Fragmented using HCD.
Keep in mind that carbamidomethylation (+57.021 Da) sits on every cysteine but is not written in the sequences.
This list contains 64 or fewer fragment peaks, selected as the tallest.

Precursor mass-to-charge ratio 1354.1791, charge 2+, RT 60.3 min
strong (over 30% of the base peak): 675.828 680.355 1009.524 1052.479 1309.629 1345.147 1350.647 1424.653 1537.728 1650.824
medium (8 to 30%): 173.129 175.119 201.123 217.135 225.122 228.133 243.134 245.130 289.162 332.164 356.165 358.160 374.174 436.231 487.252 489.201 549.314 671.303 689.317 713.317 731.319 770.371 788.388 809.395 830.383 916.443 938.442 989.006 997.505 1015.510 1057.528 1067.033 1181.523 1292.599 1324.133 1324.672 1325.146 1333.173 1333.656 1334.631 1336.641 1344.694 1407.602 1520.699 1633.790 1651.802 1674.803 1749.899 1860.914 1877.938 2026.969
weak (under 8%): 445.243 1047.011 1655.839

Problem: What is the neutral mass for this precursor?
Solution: Using (m/z − 1.00728) × 2, the mass is 2706.344 Da.

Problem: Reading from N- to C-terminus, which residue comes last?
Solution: Arginine, R.

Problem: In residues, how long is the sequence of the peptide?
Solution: A total of 22 residues.

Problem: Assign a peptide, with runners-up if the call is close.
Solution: (+42.01)-SIMIEDVQVLLDKENEEMLFNR
Reliability: almost certain, 99%

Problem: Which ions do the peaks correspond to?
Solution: 175.12 [y1]; 217.14 [int(IM-CO)]; 225.12 [b2-H2O]; 228.13 [int(VQ)]; 243.13 [b2]; 245.13 [int(IM)]; 289.16 [y2]; 356.17 [b3-H2O]; 358.16 [int(IED)]; 374.17 [b3]; 436.23 [y3]; 487.25 [b4]; 489.20 [int(MIED)]; 549.31 [y4]; 680.36 [y5]; 713.32 [b6-H2O]; 731.32 [b6]; 809.40 [y6]; 830.38 [b7]; 938.44 [y7]; 989.01 [y16 2+]; 1052.48 [y8]; 1057.53 [b9]; 1181.52 [y9]; 1292.60 [y10-NH3]; 1309.63 [y10]; 1345.15 [p-H2O 2+]; 1407.60 [y11-NH3]; 1424.65 [y11]; 1520.70 [y12-NH3]; 1537.73 [y12]; 1633.79 [y13-NH3]; 1650.82 [y13]; 1655.84 [b14]; 1749.90 [y14]; 1860.91 [y15-NH3]; 1877.94 [y15]